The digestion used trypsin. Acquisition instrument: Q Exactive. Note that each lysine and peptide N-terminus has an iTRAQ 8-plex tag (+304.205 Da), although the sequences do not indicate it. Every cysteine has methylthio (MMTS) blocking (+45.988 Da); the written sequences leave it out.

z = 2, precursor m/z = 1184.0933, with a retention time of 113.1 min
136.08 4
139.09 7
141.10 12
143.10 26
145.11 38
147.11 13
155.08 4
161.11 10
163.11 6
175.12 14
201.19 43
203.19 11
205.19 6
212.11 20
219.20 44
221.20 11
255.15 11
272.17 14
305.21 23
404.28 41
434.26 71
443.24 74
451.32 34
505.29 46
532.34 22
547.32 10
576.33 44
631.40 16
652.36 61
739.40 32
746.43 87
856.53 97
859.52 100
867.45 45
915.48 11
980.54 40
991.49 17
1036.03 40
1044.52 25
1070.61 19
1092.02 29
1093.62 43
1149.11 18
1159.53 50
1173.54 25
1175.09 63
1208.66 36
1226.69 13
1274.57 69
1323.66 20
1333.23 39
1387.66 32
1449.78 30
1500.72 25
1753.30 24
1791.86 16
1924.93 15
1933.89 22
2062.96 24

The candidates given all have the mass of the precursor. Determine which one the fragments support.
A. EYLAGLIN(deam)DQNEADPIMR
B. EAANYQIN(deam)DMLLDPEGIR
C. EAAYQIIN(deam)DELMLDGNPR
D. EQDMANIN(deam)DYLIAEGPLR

Best fit: C

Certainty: very high
Interpreted peaks: {"immonium Y": 136.08, "y1": 175.12, "internal NP": 212.11, "y2-NH3": 255.15, "y2": 272.17, "intact tag": 305.21, "b1": 434.26, "y4": 443.24, "b2": 505.29, "b3": 576.33, "b4": 739.40, "b5": 867.45, "y8": 915.48, "b6": 980.54, "y9": 1044.52, "b7": 1093.62, "y10": 1159.53, "precursor-H2O²⁺": 1175.09, "b8": 1208.66, "y11": 1274.57, "b9": 1323.66, "y12": 1387.66, "y13": 1500.72, "y15": 1791.86, "b14": 1924.93}